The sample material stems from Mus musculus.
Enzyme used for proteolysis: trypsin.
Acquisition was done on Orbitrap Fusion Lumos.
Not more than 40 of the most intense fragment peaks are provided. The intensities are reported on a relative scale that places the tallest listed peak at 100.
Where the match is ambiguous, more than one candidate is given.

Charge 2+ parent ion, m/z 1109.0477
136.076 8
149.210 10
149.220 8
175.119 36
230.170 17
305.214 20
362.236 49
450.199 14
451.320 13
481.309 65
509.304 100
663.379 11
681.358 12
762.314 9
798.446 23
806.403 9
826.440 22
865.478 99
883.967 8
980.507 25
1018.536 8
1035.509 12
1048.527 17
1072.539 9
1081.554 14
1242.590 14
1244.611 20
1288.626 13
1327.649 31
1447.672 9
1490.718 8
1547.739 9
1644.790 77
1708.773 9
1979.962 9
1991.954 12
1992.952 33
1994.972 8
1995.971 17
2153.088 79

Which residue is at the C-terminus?
R, that is, arginine.

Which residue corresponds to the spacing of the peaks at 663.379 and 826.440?
Gap 163.061: tyrosine (Y), residue mass 163.063.

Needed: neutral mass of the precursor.
With 1.00728 as the proton mass, (m/z − 1.00728) × 2 = 2216.081 Da.

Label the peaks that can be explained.
mz,ion
175.119,y1 +R
681.358,y5
865.478,y7 +LA
980.507,y8 +D
1081.554,y9 +T
1244.611,y10 +Y
1708.773,y14
362.236,b1 +(+304.21)-G
509.304,b2 +F
663.379,b4 +PG
826.440,b5 +Y
450.199,y3-NH3
1327.649,y11-CH4SO
1490.718,y12-CH4SO
1547.739,y13-CH4SO
1644.790,y14-CH4SO
1072.539,b7-CH4SO
481.309,a2
798.446,a5
136.076,immonium Y
305.214,intact tag

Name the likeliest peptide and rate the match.
- (+304.21)-GFPGYM(+15.99)YTDLATIYER: firm, 99%